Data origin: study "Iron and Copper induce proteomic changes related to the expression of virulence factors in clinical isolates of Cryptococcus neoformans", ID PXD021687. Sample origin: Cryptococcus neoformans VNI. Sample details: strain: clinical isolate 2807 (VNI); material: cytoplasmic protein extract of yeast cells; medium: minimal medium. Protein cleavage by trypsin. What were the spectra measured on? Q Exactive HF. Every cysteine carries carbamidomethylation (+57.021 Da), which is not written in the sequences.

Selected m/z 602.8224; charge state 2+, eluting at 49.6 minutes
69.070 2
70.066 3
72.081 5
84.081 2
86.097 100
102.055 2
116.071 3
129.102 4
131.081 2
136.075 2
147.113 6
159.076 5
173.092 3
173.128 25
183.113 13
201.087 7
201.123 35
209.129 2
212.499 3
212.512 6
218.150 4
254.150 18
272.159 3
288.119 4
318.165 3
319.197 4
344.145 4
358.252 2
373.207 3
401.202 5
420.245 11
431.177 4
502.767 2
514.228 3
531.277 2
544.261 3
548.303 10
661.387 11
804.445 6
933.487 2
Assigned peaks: 147.113 = y1 +K; 218.150 = y2 +A; 319.197 = y3 +T; 420.245 = y4 +T; 548.303 = y5 +Q; 661.387 = y6 +L; 804.445 = y7 +E(+14.02); 933.487 = y8 +E; 502.767 = y9++ +A; 201.123 = b2 +IS; 272.159 = b3 +A; 401.202 = b4 +E; 544.261 = b5 +E(+14.02); 129.102 = y1-H2O; 531.277 = y5-NH3; 183.113 = b2-H2O; 254.150 = b3-H2O; 173.128 = a2; 373.207 = a4; 131.081 = int SA-CO; 159.076 = int SA; 173.092 = int TA; 201.087 = int AE; 288.119 = int SAE; 344.145 = int AEE(+14.02); 431.177 = int SAEE(+14.02); 84.081 = immonium K-NH3; 86.097 = immonium L/I; 102.055 = immonium E
Sequence: ISAEE(+14.02)LQTTAK
How sure: 0.90
Modifications: methylation on E5
Chemical formula: C51H89N13O20
Share of listed intensity explained: 90%
Protein: 5-methyltetrahydropteroyltriglutamate--homocysteine S-methyltransferase (CNAG_01890, J9VXF1)
Organism: Cryptococcus neoformans
Measured neutral mass: 1203.630 Da
Order not fixed by the main ion series: I1-S2